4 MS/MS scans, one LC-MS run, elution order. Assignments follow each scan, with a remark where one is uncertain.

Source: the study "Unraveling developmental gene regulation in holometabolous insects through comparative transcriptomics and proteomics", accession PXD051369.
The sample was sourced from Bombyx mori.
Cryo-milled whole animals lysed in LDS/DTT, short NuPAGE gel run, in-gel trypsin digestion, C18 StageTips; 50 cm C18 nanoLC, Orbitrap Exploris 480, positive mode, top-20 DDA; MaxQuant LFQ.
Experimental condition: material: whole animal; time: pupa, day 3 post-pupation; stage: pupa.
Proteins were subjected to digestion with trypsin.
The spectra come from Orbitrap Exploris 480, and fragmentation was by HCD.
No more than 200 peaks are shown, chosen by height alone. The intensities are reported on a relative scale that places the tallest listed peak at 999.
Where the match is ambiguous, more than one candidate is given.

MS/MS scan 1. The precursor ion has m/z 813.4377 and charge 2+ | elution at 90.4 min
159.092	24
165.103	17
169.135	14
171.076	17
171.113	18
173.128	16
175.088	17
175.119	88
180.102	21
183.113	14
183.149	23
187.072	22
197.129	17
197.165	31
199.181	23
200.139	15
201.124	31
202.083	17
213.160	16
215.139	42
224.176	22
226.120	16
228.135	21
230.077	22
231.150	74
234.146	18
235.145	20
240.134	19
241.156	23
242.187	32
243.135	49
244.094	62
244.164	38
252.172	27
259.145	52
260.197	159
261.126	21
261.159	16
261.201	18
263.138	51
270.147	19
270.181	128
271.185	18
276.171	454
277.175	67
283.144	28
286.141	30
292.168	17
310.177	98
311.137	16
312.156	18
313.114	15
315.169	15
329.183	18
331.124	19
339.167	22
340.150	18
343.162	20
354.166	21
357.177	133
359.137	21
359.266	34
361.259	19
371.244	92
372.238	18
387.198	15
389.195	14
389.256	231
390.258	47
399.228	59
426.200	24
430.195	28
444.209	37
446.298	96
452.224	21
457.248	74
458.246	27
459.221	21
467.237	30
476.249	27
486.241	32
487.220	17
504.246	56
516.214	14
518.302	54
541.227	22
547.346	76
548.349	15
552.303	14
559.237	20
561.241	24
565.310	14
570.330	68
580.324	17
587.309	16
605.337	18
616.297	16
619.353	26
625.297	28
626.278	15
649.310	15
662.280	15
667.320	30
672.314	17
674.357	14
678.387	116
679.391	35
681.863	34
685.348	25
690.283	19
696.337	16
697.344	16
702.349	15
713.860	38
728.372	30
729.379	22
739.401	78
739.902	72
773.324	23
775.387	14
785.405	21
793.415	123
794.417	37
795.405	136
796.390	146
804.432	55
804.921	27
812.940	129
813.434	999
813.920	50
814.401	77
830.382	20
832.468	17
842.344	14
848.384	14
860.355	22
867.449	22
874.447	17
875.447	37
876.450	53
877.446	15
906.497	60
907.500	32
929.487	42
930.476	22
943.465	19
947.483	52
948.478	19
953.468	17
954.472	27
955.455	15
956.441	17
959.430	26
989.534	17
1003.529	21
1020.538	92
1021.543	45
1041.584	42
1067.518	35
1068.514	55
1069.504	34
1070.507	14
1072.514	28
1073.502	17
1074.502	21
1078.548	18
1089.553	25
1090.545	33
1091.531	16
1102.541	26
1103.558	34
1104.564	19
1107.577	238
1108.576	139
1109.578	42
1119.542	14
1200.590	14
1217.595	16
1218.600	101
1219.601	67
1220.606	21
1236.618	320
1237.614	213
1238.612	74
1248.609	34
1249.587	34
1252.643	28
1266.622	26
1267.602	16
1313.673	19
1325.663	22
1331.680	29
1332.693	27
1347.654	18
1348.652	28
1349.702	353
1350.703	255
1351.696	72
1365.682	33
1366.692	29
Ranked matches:
* FKIESNLDMTSVLK isolated at M+1 99%
Explained peaks: 200.139 -> internal NL-CO, 202.083 -> internal SN, 213.160 -> internal VL, 215.139 -> internal IE-CO, 228.135 -> internal NL, 242.187 -> y2-H2O, 243.135 -> internal IE, 259.145 -> b2-NH3, 260.197 -> y2, 261.201 -> y2 M+1, 276.171 -> b2, 277.175 -> b2 M+1, 313.114 -> internal ESN-H2O, 315.169 -> internal SNL, 331.124 -> internal ESN, 343.162 -> internal NLD, 359.266 -> y3, 361.259 -> a3, 371.244 -> b3-H2O, 389.256 -> b3, 390.258 -> b3 M+1, 430.195 -> internal SNLD, 444.209 -> internal IESN, 446.298 -> y4, 518.302 -> b4, 547.346 -> y5, 548.349 -> y5 M+1, 605.337 -> b5, 625.297 -> b11-NH3^2, 678.387 -> y6, 679.391 -> y6 M+1, 702.349 -> b6-NH3, 739.401 -> y13^2, 739.902 -> y13^2 M+1, 793.415 -> y7, 794.417 -> y7 M+1, 812.940 -> precursor^2, 813.434 -> precursor^2 M+1, 906.497 -> y8, 907.500 -> y8 M+1, 947.483 -> b8, 1020.538 -> y9, 1021.543 -> y9 M+1, 1090.545 -> y10-NH3, 1107.577 -> y10, 1108.576 -> y10 M+1, 1109.578 -> y10 M+2, 1218.600 -> y11-H2O, 1219.601 -> y11-H2O M+1, 1220.606 -> y11-H2O M+2, 1236.618 -> y11, 1237.614 -> y11 M+1, 1238.612 -> y11 M+2, 1249.587 -> b11-NH3, 1331.680 -> y12-H2O, 1332.693 -> y12-H2O M+1, 1347.654 -> b12-H2O, 1348.652 -> b12-NH3, 1349.702 -> y12, 1350.703 -> y12 M+1, 1351.696 -> y12 M+2, 1365.682 -> b12, 1366.692 -> b12 M+1

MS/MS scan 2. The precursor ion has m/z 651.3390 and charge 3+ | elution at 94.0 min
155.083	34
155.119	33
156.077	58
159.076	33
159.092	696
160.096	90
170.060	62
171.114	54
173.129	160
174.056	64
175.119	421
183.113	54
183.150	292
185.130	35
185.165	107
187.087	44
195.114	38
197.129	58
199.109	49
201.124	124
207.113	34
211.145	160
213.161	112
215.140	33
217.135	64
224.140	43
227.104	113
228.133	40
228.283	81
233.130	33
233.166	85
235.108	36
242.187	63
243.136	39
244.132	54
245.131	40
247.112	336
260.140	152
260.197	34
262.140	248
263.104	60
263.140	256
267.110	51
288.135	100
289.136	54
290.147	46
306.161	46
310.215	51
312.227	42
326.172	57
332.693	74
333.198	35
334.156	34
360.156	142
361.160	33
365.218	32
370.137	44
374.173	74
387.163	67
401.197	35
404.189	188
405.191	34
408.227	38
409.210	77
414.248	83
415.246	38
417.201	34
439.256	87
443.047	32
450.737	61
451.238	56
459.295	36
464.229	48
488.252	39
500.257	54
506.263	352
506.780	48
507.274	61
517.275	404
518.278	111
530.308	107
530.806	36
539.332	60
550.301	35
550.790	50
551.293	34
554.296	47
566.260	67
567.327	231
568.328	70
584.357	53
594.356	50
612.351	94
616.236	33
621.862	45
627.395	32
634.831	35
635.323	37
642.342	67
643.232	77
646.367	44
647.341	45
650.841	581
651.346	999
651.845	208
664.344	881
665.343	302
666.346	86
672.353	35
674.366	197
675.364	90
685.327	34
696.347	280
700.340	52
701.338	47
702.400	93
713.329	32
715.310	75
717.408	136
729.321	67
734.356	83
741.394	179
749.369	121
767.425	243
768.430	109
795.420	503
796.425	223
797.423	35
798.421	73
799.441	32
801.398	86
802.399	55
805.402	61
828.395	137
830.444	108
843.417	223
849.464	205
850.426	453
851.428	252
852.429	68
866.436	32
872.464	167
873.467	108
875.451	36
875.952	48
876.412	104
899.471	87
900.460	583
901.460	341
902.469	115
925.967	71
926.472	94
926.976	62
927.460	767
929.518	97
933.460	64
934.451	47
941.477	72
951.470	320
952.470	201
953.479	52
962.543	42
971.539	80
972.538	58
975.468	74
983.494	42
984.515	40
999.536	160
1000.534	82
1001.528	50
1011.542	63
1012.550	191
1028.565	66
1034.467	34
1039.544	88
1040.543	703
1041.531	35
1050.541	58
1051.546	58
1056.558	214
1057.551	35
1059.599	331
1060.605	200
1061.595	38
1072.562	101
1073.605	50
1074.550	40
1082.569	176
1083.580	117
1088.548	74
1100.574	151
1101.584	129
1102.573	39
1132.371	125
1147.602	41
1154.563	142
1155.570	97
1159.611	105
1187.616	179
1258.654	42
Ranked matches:
* VTGRPYPEVTWFINDR isolated at M+2 99%
Explained peaks: 159.092 -> imm. W, 160.096 -> imm. W M+1, 173.129 -> a2, 175.119 -> y1, 183.113 -> b2-H2O, 201.124 -> b2, 290.147 -> y2, 326.172 -> internal PEV, 387.163 -> y3-NH3, 404.189 -> y3, 405.191 -> y3 M+1, 414.248 -> b4, 417.201 -> y6-NH3^2, 450.737 -> b8^2, 451.238 -> b8^2 M+1, 517.275 -> y4, 518.278 -> y4 M+1, 550.790 -> b10^2, 551.293 -> b10^2 M+1, 634.831 -> b11-H2O^2, 635.323 -> b11-NH3^2, 646.367 -> a6, 664.344 -> y5, 665.343 -> y5 M+1, 666.346 -> y5 M+2, 674.366 -> b6, 675.364 -> b6 M+1, 850.426 -> y6, 851.428 -> y6 M+1, 852.429 -> y6 M+2, 866.436 -> y14-H2O^2, 872.464 -> a8, 873.467 -> a8 M+1, 875.451 -> y14^2, 875.952 -> y14^2 M+1, 900.460 -> b8, 901.460 -> b8 M+1, 902.469 -> b8 M+2, 925.967 -> y15^2, 926.472 -> y15^2 M+1, 926.976 -> y15^2 M+2, 933.460 -> y7-H2O, 934.451 -> y7-NH3, 951.470 -> y7, 952.470 -> y7 M+1, 953.479 -> y7 M+2, 971.539 -> a9, 972.538 -> a9 M+1, 999.536 -> b9, 1000.534 -> b9 M+1, 1050.541 -> y8, 1051.546 -> y8 M+1, 1082.569 -> b10-H2O, 1083.580 -> b10-H2O M+1, 1100.574 -> b10, 1101.584 -> b10 M+1

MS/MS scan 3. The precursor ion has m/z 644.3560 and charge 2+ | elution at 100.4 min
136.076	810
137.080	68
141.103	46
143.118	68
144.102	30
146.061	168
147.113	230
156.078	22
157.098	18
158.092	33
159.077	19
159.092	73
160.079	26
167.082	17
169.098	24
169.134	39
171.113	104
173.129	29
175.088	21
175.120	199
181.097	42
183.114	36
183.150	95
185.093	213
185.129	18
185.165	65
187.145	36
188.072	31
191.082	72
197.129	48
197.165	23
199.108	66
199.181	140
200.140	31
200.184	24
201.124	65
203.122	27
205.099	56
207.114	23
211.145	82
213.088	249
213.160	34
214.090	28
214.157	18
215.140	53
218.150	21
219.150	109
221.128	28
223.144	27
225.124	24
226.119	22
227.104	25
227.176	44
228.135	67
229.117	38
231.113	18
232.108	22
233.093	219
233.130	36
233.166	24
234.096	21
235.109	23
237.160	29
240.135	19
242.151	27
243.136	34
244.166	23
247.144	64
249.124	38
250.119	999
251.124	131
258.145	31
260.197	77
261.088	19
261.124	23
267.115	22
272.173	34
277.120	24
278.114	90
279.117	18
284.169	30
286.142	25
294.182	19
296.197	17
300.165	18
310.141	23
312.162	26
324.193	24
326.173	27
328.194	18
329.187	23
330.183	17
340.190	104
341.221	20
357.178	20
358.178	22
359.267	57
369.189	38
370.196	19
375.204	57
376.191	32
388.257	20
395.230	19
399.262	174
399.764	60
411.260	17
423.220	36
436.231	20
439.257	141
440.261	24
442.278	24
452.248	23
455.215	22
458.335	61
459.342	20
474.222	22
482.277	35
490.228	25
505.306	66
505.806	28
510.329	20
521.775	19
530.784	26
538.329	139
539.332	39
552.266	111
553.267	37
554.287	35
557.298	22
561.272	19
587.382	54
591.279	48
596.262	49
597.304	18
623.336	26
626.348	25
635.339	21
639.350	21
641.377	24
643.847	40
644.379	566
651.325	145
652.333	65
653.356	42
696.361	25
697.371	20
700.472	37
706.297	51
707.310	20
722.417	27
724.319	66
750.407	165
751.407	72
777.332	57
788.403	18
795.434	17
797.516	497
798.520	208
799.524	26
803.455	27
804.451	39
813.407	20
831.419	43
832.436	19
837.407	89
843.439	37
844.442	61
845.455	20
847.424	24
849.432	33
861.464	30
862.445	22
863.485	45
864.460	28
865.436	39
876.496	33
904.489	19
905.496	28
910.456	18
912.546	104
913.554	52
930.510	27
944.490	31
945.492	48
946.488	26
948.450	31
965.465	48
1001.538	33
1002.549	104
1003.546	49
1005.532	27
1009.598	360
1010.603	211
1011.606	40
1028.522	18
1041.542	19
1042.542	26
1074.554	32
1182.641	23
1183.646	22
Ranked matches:
* NYPDPLEVVIK isolated at M+1 99%
Explained peaks: 136.076 -> imm. Y, 137.080 -> imm. Y M+1, 147.113 -> y1, 183.150 -> internal PL-CO, 185.093 -> internal PD-CO, 185.165 -> internal VI-CO, 211.145 -> internal PL, 213.088 -> internal PD, 213.160 -> internal VI, 214.090 -> internal PD M+1, 215.140 -> internal LE-CO, 225.124 -> internal LE-H2O, 233.130 -> internal YP-CO, 243.136 -> internal LE, 250.119 -> a2, 251.124 -> a2 M+1, 260.197 -> y2, 261.088 -> b2-NH3, 261.124 -> internal YP, 278.114 -> b2, 279.117 -> b2 M+1, 310.141 -> internal PDP, 326.173 -> internal DPL, 340.190 -> internal PLE, 359.267 -> y3, 399.262 -> y7^2, 399.764 -> y7^2 M+1, 439.257 -> internal PLEV, 440.261 -> internal PLEV M+1, 455.215 -> internal DPLE, 458.335 -> y4, 459.342 -> y4 M+1, 505.306 -> y9^2, 505.806 -> y9^2 M+1, 538.329 -> internal PLEVV, 539.332 -> internal PLEVV M+1, 552.266 -> internal PDPLE, 553.267 -> internal PDPLE M+1, 587.382 -> y5, 635.339 -> precursor-NH3^2, 700.472 -> y6, 797.516 -> y7, 798.520 -> y7 M+1, 799.524 -> y7 M+2, 912.546 -> y8, 913.554 -> y8 M+1, 1009.598 -> y9, 1010.603 -> y9 M+1, 1011.606 -> y9 M+2

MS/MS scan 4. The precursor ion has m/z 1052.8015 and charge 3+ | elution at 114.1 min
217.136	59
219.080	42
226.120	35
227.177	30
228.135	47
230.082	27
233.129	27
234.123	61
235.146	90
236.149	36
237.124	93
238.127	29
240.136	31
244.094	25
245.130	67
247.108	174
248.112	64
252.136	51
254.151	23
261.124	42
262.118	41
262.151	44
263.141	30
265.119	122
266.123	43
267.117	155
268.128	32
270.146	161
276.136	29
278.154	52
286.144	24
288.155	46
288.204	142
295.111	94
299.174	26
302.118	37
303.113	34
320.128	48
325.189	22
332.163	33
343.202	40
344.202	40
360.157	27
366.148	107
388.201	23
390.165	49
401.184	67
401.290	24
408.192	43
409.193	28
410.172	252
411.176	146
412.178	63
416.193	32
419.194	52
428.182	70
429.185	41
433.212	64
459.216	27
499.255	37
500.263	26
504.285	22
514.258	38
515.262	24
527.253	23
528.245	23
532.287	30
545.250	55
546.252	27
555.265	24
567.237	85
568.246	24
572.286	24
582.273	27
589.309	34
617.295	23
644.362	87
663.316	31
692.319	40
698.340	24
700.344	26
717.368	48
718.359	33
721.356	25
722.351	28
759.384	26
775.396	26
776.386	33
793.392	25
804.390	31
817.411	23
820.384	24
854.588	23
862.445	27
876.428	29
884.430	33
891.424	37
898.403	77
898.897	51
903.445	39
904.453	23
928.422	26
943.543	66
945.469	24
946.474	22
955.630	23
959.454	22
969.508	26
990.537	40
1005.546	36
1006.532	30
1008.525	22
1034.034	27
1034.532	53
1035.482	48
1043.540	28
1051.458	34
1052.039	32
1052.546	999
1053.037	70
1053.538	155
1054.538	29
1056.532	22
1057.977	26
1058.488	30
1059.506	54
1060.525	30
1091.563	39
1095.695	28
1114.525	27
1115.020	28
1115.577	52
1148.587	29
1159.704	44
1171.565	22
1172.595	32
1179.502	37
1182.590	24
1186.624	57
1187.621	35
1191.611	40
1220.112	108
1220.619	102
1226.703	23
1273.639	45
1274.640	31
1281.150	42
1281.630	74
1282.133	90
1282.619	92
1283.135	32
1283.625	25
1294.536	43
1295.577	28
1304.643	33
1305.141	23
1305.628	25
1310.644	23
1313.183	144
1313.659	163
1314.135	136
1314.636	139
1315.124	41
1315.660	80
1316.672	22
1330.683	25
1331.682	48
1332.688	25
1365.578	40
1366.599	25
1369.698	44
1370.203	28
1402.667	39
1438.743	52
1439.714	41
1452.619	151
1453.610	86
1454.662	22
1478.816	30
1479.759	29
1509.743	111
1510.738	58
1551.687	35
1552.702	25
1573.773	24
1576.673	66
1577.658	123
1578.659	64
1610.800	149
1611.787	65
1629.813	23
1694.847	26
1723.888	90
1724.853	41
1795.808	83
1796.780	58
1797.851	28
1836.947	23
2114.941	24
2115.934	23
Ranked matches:
* MYAFGMNIIGFDPFVSADQC[+57.0215]AQFHC[+57.0215]TK isolated at M+1 80%
* MYAFGMN[+0.9840]IIGFDPFVSADQC[+57.0215]AQFHC[+57.0215]TK 10%
A deamidated peptide is hard to tell from a heavier isotope of the unmodified one.
Explained peaks for the first candidate: 267.117 -> a2, 295.111 -> b2, 366.148 -> b3, 408.192 -> y3, 545.250 -> y4, 546.252 -> y4 M+1, 692.319 -> y5, 820.384 -> y6, 891.424 -> y7, 898.403 -> y15^2, 898.897 -> y15^2 M+1, 928.422 -> b8, 1057.977 -> y18^2, 1058.488 -> y18^2 M+1, 1114.525 -> y19^2, 1115.020 -> y19^2 M+1, 1179.502 -> y9, 1294.536 -> y10, 1365.578 -> y11, 1452.619 -> y12, 1453.610 -> y12 M+1, 1551.687 -> y13, 1552.702 -> y13 M+1, 1795.808 -> y15, 2114.941 -> y18, 2115.934 -> y18 M+1